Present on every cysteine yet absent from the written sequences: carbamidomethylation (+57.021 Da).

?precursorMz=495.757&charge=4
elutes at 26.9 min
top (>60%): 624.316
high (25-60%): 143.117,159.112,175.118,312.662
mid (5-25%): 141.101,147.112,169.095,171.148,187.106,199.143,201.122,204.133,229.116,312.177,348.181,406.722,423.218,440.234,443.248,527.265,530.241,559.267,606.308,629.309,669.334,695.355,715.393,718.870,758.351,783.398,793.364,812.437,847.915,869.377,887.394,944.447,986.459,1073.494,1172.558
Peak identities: a2+ = 159.112 | b2-H2O+ = 169.095 | y1+ = 175.118 | b2+ = 187.106 | internal VE-CO = 201.122 | internal VE = 229.116 | y2+ = 312.177 | y5++ = 312.662 | y6++ = 348.181 | y3+ = 440.234 | y4+ = 527.265 | internal K(+14.02)EEE = 530.241 | y5-H2O+ = 606.308 | y5+ = 624.316 | y11++ = 669.334 | y6+ = 695.355 | y12++ = 718.870 | y13++ = 783.398 | y14++ = 847.915 | b10+ = 1172.558
Interpretation: VSVEEVK(+14.02)EEEIAPSQHR (40%); else VSVEEVKEEE(+14.02)IAPSQHR (15%); else VSVEEVKEE(+14.02)EIAPSQHR (15%); else VSVEEVKE(+14.02)EEIAPSQHR (15%)
The doubt is over which residue is modified.
Taxon: Phaeodactylum tricornutum
Observed mass: 1978.999 Da

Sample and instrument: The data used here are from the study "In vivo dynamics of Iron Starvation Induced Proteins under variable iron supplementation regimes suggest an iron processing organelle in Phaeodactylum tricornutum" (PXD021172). Organism: Phaeodactylum tricornutum. The protease here was trypsin. Which instrument? Q Exactive Plus.